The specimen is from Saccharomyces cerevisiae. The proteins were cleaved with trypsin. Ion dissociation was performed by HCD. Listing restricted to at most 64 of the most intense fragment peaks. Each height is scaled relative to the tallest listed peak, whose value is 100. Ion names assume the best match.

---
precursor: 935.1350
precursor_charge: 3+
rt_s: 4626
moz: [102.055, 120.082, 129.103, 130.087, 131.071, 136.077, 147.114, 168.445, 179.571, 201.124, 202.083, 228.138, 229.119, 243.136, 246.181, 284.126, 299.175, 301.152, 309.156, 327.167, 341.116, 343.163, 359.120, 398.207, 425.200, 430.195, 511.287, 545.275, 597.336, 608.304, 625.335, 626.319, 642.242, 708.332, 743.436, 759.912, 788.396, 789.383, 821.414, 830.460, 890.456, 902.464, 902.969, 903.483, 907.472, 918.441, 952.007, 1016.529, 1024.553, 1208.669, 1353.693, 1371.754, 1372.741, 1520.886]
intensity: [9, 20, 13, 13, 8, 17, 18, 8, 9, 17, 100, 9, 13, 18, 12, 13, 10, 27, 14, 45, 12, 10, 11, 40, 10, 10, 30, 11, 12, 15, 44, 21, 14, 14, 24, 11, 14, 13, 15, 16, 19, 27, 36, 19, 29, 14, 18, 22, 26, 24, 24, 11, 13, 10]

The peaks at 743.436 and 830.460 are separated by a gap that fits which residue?
That is a gap of 87.024, so it matches serine (S) (residue mass 87.032).

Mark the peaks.
- imm E, 102.055
- imm F, 120.082
- y1-H2O, 129.103
- y1-NH3, 130.087
- imm Y, 136.077
- y1, 147.114
- int. VE-CO, 201.124
- b2, 202.083
- int. VE, 229.119
- int. LE, 243.136
- y2, 246.181
- b3-NH3, 284.126
- b3, 301.152
- int. NVE, 343.163
- int. END, 359.120
- b4, 430.195
- b6-NH3, 642.242
- y7, 743.436
- y14^2+, 759.912
- y8, 830.460
- y17^2+, 902.464
- y17^2+ iso1, 902.969
- y18^2+, 952.007
- y19^2+, 1016.529
- y10, 1024.553
- y12, 1208.669
- y13-H2O, 1353.693
- y13, 1371.754

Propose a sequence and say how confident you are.
SNVENDLEVN(deam)GLFYAIGHSPATDIVK
Match confidence: 0.95

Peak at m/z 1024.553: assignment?
The ion observed at m/z 1024.553 is y10. It represents the last 10 residues (GHSPATDIVK), charge 1+.

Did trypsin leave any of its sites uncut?
No missed cleavages.

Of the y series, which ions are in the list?
y1, y2, y7, y8, y10, y12, y13, y14, y17, y18 and y19.